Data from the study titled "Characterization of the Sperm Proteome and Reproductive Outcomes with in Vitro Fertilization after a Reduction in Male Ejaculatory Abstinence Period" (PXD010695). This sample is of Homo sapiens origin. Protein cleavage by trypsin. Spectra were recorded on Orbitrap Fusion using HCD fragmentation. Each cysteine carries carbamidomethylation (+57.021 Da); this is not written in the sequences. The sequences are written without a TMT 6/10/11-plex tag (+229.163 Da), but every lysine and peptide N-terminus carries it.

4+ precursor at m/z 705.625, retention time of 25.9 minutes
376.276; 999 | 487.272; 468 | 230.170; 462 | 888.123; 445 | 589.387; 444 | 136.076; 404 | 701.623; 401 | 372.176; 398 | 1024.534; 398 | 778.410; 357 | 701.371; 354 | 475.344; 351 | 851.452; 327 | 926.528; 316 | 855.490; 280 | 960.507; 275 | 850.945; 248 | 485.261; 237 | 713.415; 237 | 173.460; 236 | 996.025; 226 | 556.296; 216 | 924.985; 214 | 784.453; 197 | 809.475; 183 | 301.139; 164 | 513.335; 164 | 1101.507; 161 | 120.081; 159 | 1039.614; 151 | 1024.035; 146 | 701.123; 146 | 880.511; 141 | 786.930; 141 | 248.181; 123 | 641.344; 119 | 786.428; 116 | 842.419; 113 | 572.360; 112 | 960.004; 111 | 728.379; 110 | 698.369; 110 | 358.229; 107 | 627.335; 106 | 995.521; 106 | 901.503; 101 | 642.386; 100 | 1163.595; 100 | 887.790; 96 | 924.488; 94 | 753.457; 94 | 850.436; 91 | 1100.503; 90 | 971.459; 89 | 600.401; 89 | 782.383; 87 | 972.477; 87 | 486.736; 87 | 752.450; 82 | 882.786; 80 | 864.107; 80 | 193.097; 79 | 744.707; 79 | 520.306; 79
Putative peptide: QEPGSNEEIKEFAAGYNVK, carrying a sodium ion in place of a proton (+21.982 Da) at an undetermined site, very likely, 90%
Protein: Phospholipid hydroperoxide glutathione peroxidase GPX4 (GPX4, P36969) | Precursor neutral mass: 2818.471 Da
Fragment annotation:
376.276; 999 "y1" | 487.272; 468 "b2" | 230.170; 462 "intact tag" | 888.123; 445 "n/a" | 589.387; 444 "y3" | 136.076; 404 "immonium Y" | 701.623; 401 "parent-NH3 4+ isotope" | 372.176; 398 "int. EEI" | 1024.534; 398 "n/a" | 778.410; 357 "y17 3+" | 701.371; 354 "parent-NH3 4+" | 475.344; 351 "y2" | 851.452; 327 "n/a" | 926.528; 316 "n/a" | 855.490; 280 "n/a" | 960.507; 275 "n/a" | 850.945; 248 "n/a" | 485.261; 237 "n/a" | 713.415; 237 "n/a" | 173.460; 236 "n/a" | 996.025; 226 "n/a" | 556.296; 216 "n/a" | 924.985; 214 "n/a" | 784.453; 197 "n/a" | 809.475; 183 "y5" | 301.139; 164 "n/a" | 513.335; 164 "n/a" | 1101.507; 161 "n/a" | 120.081; 159 "immonium F" | 1039.614; 151 "n/a" | 1024.035; 146 "n/a" | 701.123; 146 "parent-H2O 4+" | 880.511; 141 "y6" | 786.930; 141 "n/a" | 248.181; 123 "n/a" | 641.344; 119 "b4" | 786.428; 116 "n/a" | 842.419; 113 "b6" | 572.360; 112 "y3-NH3" | 960.004; 111 "n/a" | 728.379; 110 "b5" | 698.369; 110 "n/a" | 358.229; 107 "b1" | 627.335; 106 "n/a" | 995.521; 106 "n/a" | 901.503; 101 "n/a" | 642.386; 100 "n/a" | 1163.595; 100 "n/a" | 887.790; 96 "n/a" | 924.488; 94 "n/a" | 753.457; 94 "n/a" | 850.436; 91 "n/a" | 1100.503; 90 "b8" | 971.459; 89 "b7" | 600.401; 89 "n/a" | 782.383; 87 "n/a" | 972.477; 87 "n/a" | 486.736; 87 "n/a" | 752.450; 82 "y4" | 882.786; 80 "n/a" | 864.107; 80 "n/a" | 193.097; 79 "n/a" | 744.707; 79 "n/a" | 520.306; 79 "n/a"